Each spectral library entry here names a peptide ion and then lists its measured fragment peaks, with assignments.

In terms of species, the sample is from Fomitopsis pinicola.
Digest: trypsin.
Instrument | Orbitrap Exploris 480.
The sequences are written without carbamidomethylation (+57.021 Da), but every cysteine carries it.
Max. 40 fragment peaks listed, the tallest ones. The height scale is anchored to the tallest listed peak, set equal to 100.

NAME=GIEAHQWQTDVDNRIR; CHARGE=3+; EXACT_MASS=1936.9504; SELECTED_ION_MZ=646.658
#m/z (Th) | Rel. Int. | Annotation
122.4726 | 11 | 
129.1022 | 10 | 
134.5951 | 9 | 
143.1176 | 58 | a2
151.2417 | 10 | 
171.1132 | 18 | b2
175.1197 | 22 | y1
187.1451 | 11 | 
226.5399 | 100 | 
240.7281 | 10 | 
271.1011 | 12 | 
279.6779 | 32 | y4^2
386.7244 | 26 | y6^2
523.2634 | 25 | 
533.1707 | 13 | 
558.3448 | 12 | y4
589.9583 | 12 | y14^3
651.8341 | 30 | y10^2
662.3523 | 12 | 
715.8574 | 26 | y11^2
736.4828 | 11 | 
775.4176 | 17 | 
784.3885 | 14 | y12^2
784.8947 | 25 | y12^2+i
819.9036 | 25 | y13^2
884.4317 | 23 | y14^2
903.4805 | 16 | 
1277.1356 | 12 | 
Confidence: 0.99

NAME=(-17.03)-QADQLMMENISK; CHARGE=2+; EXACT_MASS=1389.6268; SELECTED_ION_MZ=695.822
#m/z (Th) | Rel. Int. | Annotation
120.0816 | 7 | 
125.7084 | 4 | 
129.1024 | 8 | y1-H2O
130.0656 | 5 | 
133.0609 | 7 | 
136.0763 | 6 | 
147.1135 | 8 | y1
173.1301 | 8 | 
174.5266 | 4 | 
175.1190 | 9 | 
202.0820 | 5 | 
215.1380 | 4 | 
226.5498 | 100 | 
230.0773 | 18 | 
234.1451 | 18 | y2
242.1496 | 6 | 
244.0927 | 20 | 
298.1044 | 14 | b3
315.1306 | 22 | int(ADQ)
343.1617 | 5 | 
398.1674 | 6 | a4
426.1633 | 23 | b4
461.2739 | 7 | y4
494.2183 | 5 | 
511.2551 | 6 | a5
539.2487 | 17 | b5
562.1163 | 5 | 
721.3553 | 17 | y6
723.4503 | 12 | 
836.5109 | 5 | 
852.3948 | 25 | y7
965.4881 | 6 | y8
966.4865 | 7 | y8+i
968.4658 | 5 | 
Confidence: 0.99

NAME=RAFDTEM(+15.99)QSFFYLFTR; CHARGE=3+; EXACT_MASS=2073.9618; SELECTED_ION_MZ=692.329
#m/z (Th) | Rel. Int. | Annotation
120.0809 | 35 | imm F
129.1023 | 12 | 
136.0760 | 16 | imm Y
174.6302 | 10 | 
175.1188 | 7 | y1
187.1445 | 21 | 
206.1410 | 6 | 
215.1395 | 8 | 
226.5359 | 100 | 
226.5675 | 78 | 
230.1159 | 9 | 
254.5228 | 7 | 
301.6838 | 7 | 
351.5435 | 7 | 
423.2327 | 8 | y3
442.7007 | 8 | 
468.0737 | 8 | 
486.0843 | 19 | 
490.2437 | 11 | b4
504.0497 | 10 | 
580.2100 | 7 | 
699.3821 | 10 | y5
720.3350 | 17 | b6
827.4645 | 16 | 
846.4587 | 15 | y6
914.9421 | 7 | 
993.5366 | 7 | y7
1041.6062 | 13 | 
1080.5535 | 12 | y8
Confidence: 0.99

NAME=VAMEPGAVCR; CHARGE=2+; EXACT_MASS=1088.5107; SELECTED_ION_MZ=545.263
#m/z (Th) | Rel. Int. | Annotation
120.0807 | 2 | 
127.0864 | 2 | int(PG-CO)
143.1179 | 16 | a2
155.0814 | 2 | int(PG)
158.9637 | 2 | 
171.1128 | 27 | b2
175.0905 | 4 | int(AM-CO)
175.1187 | 6 | y1
185.1649 | 3 | 
188.0741 | 2 | 
195.0878 | 2 | 
203.0850 | 5 | int(AM)
222.0873 | 2 | 
226.1190 | 2 | int(PGA)
226.5308 | 2 | 
226.5625 | 6 | 
233.0953 | 8 | int(ME-CO)
239.1134 | 7 | 
244.0627 | 2 | 
257.1321 | 11 | 
261.0902 | 13 | int(ME)
297.1915 | 2 | 
300.1551 | 2 | 
302.1534 | 9 | b3
318.1245 | 2 | y2-NH3
330.1682 | 25 | y6^2
332.1274 | 4 | int(AME)
335.1512 | 3 | y2
403.2014 | 2 | a4
431.1949 | 2 | b4
434.2172 | 4 | y3
505.2530 | 3 | y4
562.2767 | 10 | y5
568.3220 | 2 | 
642.3006 | 4 | y6-NH3
659.3292 | 100 | y6
770.3564 | 5 | y7-H2O
788.3727 | 14 | y7
919.4138 | 16 | y8
990.4510 | 8 | y9
Confidence: 0.99

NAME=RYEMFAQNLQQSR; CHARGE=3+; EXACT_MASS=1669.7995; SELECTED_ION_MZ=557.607
#m/z (Th) | Rel. Int. | Annotation
120.0807 | 44 | imm F
125.4703 | 6 | 
129.0657 | 7 | 
129.1025 | 18 | 
130.0860 | 8 | 
136.0757 | 14 | imm Y
147.1124 | 11 | 
163.6631 | 7 | 
174.5208 | 6 | 
175.1187 | 13 | y1
183.1116 | 7 | 
200.1396 | 7 | int(NL-CO)
226.5509 | 100 | 
228.0791 | 6 | 
228.1335 | 8 | int(NL)
274.1884 | 7 | 
285.8159 | 7 | 
373.2088 | 47 | 
390.2113 | 10 | y3
449.2156 | 11 | b3
518.2652 | 29 | y4
539.2797 | 7 | 
540.2827 | 8 | 
580.2609 | 31 | b4
584.7791 | 7 | 
631.3532 | 9 | y5
699.3251 | 8 | 
712.3987 | 8 | 
721.3837 | 7 | 
722.3824 | 8 | 
727.3267 | 24 | b5
728.3441 | 15 | 
745.3908 | 20 | y6
770.3672 | 13 | a6
778.8884 | 8 | 
798.3719 | 19 | b6
799.3616 | 13 | 
856.4214 | 15 | y7-NH3
873.4615 | 10 | y7
876.4529 | 9 | 
Confidence: 0.99